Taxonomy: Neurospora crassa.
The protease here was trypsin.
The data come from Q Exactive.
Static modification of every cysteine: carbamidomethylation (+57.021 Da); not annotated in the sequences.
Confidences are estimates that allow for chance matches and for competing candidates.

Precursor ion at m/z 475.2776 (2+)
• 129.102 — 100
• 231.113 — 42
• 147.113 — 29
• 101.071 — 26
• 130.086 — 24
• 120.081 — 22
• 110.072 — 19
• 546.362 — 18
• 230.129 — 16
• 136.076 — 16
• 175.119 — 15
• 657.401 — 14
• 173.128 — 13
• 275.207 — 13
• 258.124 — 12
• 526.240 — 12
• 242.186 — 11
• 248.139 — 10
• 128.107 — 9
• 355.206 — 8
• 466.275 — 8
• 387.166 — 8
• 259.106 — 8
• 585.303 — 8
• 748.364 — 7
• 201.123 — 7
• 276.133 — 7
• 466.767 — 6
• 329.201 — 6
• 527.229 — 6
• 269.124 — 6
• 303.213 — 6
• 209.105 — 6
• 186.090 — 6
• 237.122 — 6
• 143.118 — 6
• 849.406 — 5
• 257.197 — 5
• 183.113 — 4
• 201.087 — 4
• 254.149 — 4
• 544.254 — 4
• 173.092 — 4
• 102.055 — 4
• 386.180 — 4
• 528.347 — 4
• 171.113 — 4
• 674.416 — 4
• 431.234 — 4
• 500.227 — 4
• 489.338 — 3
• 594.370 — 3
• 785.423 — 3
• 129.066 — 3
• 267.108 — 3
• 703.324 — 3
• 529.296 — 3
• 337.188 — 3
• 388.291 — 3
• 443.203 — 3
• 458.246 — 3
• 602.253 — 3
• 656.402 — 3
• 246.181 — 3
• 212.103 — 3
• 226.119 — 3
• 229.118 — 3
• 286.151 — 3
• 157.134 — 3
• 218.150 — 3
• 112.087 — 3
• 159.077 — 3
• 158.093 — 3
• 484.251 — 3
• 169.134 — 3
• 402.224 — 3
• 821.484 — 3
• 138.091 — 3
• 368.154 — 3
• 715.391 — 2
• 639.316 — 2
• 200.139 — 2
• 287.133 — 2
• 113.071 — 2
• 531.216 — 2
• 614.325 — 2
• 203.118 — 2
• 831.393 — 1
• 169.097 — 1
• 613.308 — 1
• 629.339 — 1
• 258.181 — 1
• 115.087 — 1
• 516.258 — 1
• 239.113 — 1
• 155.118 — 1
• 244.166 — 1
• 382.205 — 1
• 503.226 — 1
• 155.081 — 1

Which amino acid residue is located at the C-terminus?
It is lysine (K).

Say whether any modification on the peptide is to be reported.
No, there is none to report.

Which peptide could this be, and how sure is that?
QFQGTLKK
Match probability: 0.99
Alternatives: n/a

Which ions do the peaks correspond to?
y1-H2O = 129.102 | y1 = 147.113 | a1 = 101.071 | y1-NH3 = 130.086 | immonium F = 120.081 | y5 = 546.362 | y2 = 275.207 | b2-H2O = 258.124 | a2 = 248.139 | prec-H2O^2 = 466.275 | b3-NH3 = 387.166 | b2-NH3 = 259.106 | b2 = 276.133 | prec-NH3^2 = 466.767 | y6-NH3^2 = 329.201 | internal-QGT-H2O = 269.124 | y2-H2O = 257.197 | b5-H2O = 544.254 | b3-H2O = 386.180 | y5-H2O = 528.347 | y6 = 674.416 | y4 = 489.338 | b7-H2O = 785.423 | y3 = 388.291 | b4-H2O = 443.203 | y6-H2O = 656.402 | b7^2 = 402.224 | y7 = 821.484 | internal-QGT = 287.133 | y2-NH3 = 258.181

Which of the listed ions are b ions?
b2 and b7.

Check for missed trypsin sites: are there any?
1 left uncut: after K7.

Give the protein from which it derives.
Large ribosomal subunit protein uL3 (rpl-3, P59671), residues 379 to 386.

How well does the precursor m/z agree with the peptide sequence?
The expected m/z is 475.2769, making the error +1.5 ppm.